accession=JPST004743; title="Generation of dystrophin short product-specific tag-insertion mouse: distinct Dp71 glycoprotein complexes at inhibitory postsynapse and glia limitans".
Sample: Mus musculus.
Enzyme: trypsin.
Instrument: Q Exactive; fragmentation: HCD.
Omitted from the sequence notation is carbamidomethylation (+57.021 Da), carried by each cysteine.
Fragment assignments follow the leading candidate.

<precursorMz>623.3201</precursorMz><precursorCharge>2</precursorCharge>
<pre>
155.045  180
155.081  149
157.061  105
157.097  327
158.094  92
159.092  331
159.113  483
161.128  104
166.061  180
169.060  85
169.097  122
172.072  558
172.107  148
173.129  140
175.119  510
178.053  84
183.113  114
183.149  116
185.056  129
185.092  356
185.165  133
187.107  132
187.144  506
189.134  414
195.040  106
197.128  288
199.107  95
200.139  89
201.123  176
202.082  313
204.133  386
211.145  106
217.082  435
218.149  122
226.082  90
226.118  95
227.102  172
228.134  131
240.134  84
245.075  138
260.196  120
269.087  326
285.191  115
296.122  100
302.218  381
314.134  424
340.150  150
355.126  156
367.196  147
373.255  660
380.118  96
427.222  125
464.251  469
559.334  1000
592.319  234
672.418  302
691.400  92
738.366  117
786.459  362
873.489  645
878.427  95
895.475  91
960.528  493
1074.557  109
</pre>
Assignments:
189.134: y1 +R(me)
302.218: y2 +L
373.255: y3 +A
559.334: y4 +W
672.418: y5 +I
786.459: y6 +N
873.489: y7 +S
960.528: y8 +S
1074.557: y9 +N
172.072: b2 +GN
172.107: y1-NH3
285.191: y2-NH3
155.045: b2-NH3
269.087: b3-NH3
159.092: imm(W)
Best candidate: GNNSSNIWALR(me) [0.90]
PTMs: methylation on R11
Monoisotopic mass: 1244.6262 Da
Precursor mass error: -0.4 ppm
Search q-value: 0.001
Species: Mus musculus
Observed mass: 1244.626 Da
Stretches of unproven order: G1-N2